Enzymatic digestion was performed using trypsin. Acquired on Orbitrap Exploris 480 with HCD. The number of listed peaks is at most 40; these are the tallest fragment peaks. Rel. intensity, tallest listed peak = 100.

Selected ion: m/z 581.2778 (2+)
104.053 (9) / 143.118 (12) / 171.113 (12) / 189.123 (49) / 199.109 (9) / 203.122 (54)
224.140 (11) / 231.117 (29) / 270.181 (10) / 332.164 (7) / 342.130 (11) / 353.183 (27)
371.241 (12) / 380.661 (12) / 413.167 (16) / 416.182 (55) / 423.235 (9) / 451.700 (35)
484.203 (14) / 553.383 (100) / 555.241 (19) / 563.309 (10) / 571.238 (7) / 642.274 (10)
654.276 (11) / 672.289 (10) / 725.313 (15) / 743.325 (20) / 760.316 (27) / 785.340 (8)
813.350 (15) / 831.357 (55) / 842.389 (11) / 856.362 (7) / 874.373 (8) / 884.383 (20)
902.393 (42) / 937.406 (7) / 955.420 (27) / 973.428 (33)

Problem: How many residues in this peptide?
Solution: The peptide is 12 residues long.

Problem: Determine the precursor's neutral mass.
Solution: 1160.541 Da, the result of (m/z minus 1.00728) times 2.

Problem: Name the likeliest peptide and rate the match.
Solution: MVTSPDEAAAVA
Match confidence: 99%

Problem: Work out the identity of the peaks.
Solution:
189.123: y2
231.117: b2
332.164: b3
760.316: b7
831.357: b8
902.393: b9
973.428: b10
171.113: y2-H2O
813.350: b8-H2O
884.383: b9-H2O
955.420: b10-H2O
203.122: a2
342.130: int(PDE)
413.167: int(PDEA)
484.203: int(PDEAA)
555.241: int(PDEAAA)
104.053: immonium M

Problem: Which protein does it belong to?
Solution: Succinate--CoA ligase [ADP-forming] subunit beta (sucC, A0A1M6BK30, Desulfofundulus thermosubterraneus), residues 24 to 35.

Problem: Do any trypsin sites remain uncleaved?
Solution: Missed cleavages: none.

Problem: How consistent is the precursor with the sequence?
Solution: A theoretical m/z of 581.2764 puts the error at +2.3 ppm.